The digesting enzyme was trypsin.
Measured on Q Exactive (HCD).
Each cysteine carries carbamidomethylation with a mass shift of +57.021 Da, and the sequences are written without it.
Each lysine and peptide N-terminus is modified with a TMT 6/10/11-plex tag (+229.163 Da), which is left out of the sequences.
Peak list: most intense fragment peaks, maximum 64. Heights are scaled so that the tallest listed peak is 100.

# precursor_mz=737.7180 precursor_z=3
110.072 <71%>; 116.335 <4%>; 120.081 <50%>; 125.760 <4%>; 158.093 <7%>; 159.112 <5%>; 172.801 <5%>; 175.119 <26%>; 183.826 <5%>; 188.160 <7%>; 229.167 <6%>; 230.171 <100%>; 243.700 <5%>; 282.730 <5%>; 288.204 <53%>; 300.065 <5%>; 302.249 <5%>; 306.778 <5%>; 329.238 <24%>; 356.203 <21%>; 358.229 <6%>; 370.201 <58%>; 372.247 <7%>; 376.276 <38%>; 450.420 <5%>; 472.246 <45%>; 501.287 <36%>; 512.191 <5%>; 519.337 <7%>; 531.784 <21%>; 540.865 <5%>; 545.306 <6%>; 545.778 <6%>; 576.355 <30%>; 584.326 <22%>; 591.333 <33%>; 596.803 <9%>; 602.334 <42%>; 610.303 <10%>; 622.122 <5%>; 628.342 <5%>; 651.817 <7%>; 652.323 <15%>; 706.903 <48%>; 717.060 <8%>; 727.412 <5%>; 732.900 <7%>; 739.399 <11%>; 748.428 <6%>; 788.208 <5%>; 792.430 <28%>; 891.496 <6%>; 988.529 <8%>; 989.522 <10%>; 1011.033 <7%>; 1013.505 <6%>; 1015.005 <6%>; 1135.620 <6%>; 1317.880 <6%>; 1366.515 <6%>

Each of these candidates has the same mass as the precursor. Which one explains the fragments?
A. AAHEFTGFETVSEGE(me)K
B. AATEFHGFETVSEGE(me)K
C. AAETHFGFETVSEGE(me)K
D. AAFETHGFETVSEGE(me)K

C
Matched b and y ions stand at 9 for A, 10 for B, 13 for C and 9 for D.

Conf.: fairly high, 90%
Marked peaks:
110.072 → imm(H)
120.081 → imm(F)
230.171 → tag ion
370.201 → b(5)++
372.247 → b(2)
376.276 → y(1)
472.246 → b(7)++
501.287 → b(3)
519.337 → y(2)
545.778 → b(8)++
576.355 → y(3)
584.326 → b(4)-H2O
602.334 → b(4)
610.303 → b(9)++
651.817 → b(10)-H2O++
739.399 → b(5)
792.430 → y(5)
891.496 → y(6)